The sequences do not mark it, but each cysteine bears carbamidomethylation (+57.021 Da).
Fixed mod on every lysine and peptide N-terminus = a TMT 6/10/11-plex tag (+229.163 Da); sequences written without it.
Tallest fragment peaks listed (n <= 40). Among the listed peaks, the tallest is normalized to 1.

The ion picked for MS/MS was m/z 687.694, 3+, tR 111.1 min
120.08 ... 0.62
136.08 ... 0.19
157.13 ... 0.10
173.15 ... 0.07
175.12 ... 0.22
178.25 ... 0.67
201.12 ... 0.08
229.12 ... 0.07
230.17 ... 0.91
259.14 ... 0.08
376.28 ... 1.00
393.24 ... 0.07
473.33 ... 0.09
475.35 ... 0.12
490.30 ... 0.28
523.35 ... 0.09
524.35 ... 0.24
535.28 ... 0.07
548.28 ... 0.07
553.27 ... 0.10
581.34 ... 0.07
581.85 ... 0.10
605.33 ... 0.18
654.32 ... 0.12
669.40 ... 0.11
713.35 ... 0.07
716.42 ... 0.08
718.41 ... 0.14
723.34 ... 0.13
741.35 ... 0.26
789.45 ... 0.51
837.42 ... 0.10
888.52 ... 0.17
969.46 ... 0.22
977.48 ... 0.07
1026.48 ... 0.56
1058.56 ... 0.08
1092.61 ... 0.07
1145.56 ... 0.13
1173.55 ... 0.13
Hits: {"YCTSLDGFVAIDTLTR": "99%"}
Chemical formula: C88[13C]4H146N21[15N]O29S
Calculated mass: 2060.0451 Da
Matched intensity: 63%
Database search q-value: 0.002
Protein match: 4Fe-4S ferredoxin (Dhaf_0249, B8G0P8)
Species: Desulfitobacterium hafniense
Order not fixed by the main ion series: L5-D6, T13-T15
Fragment annotation:
whole tag: 230.17
F immonium: 120.08
b7: 1026.48
y7: 789.45
y4: 490.30
b4: 741.35
b6: 969.46
y1: 175.12
Y immonium: 136.08
y5: 605.33
y8: 888.52
y6: 718.41
b8: 1173.55
b4-18: 723.34
a8: 1145.56
b3: 654.32
b2: 553.27
y2-17: 259.14
internal-SL: 201.12
internal-LD: 229.12
y10: 1092.61
a4: 713.35
b1: 393.24

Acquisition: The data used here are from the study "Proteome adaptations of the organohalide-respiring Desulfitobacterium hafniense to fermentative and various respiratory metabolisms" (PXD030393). organism=Desulfitobacterium hafniense DCB-2. The sample: strain: DCB-2; material: cells; extract: OFF-Gel peptide fraction; fraction: 01. Peptides were produced with trypsin as the protease. Data were collected with HCD fragmentation on Orbitrap Fusion Lumos.